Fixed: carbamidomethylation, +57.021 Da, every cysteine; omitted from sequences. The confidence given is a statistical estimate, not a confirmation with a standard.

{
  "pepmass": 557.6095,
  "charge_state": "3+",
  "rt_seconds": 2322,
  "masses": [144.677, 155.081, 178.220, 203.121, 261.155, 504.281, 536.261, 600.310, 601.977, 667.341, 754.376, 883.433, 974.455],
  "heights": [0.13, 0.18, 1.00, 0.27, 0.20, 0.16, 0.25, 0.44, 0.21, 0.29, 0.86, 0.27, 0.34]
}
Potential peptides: {"K[GG]TGQAPGYSYTAANK": "90%"}
Molecular formula: C72H111N21O25; Calculated monoisotopic mass: 1669.8060 Da; Precursor mass error: +0.4 ppm; Explained intensity: 59%; Bond coverage: 6 of 14; From protein: Cytochrome c (CYCS, P99999); Protein positions: 40-54; Neutral mass: 1669.807 Da; Order not fixed by the main ion series: K1-A5, Y8-S9, T11-A13, N14-K15
Annotated peaks: internal PG (155.081) | y2 (261.155) | y5 (504.281) | y10++ (536.261) | b5 (600.310) | y6 (667.341) | b7 (754.376) | y9 (974.455)

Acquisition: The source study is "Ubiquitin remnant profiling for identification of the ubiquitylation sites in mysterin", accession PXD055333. Biological source: Homo sapiens. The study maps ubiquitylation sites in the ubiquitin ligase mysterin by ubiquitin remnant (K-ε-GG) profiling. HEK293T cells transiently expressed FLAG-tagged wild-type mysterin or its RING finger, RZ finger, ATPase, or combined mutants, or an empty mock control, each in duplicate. Experimental condition: strain: HEK293T; material: cells; genotype: mysterin RING finger mutant (H4014N) overexpression; extract: K-ε-GG ubiquitin remnant peptide enrichment. Proteolytic enzyme: trypsin. These are HCD spectra acquired on Orbitrap Fusion Lumos.